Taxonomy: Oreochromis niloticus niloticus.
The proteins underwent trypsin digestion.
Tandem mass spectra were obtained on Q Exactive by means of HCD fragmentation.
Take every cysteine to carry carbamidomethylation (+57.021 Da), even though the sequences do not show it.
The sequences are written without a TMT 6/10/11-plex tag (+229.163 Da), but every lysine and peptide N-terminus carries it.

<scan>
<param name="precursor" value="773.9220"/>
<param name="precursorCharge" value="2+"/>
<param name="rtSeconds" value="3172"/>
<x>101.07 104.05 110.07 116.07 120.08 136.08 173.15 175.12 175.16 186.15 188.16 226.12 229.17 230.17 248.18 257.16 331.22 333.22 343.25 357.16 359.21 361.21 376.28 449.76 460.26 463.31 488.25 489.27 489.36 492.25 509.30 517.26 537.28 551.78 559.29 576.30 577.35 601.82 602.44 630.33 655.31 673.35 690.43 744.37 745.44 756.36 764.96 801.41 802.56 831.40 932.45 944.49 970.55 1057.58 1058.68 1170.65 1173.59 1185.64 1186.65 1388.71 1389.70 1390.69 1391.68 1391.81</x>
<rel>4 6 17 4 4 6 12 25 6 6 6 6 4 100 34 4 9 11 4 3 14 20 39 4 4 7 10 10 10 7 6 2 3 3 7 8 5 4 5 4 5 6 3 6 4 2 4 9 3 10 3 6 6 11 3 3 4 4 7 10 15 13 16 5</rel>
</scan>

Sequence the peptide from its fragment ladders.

For the precursor at m/z 773.9220 in charge state 2+, the neutral mass is 1545.829 Da.

y series read C-terminus first; origin at water plus a proton (19.018):
y1 376.28: +357.26 = K(+229.16)
y2 463.31: +87.03 = S
y3 577.35: +114.04 = N
y4 690.43: +113.08 = L/I
Last y ion to whole peptide (MH+): 856.41 = a gap that this step does not resolve

b ions in order from the N-terminus, measured from a proton (1.007):
b1 361.21: +360.20 = M with the terminal +229.16
b2 492.25: +131.04 = M
b3 655.31: +163.06 = Y
b4 756.36: +101.05 = T

Across the two ladders, b 756.36 to the complement of y 690.43: 101.05 = T

matched_peptide = MMYTTLNSK; calculated_mass = 1545.830 Da. The mass differences alone cannot distinguish L from I.

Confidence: very high, 99%
Annotated peaks: {"y1": 376.28, "y2": 463.31, "y3": 577.35, "y4": 690.43, "b1": 361.21, "b2": 492.25, "b3": 655.31, "b4": 756.36, "a1": 333.22, "imm M": 104.05, "imm Y": 136.08, "cleaved tag": 230.17}
Probable co-eluting peptide: EEAANSILIK, 2+, precursor 773.46. Ions: b2 488.25, y2 489.36, b3 559.29, y3 602.44, b4 630.33, b5 744.37, y5 802.56, b6 831.40, b7 944.49, b8 1057.58, y8 1058.68, b9 1170.65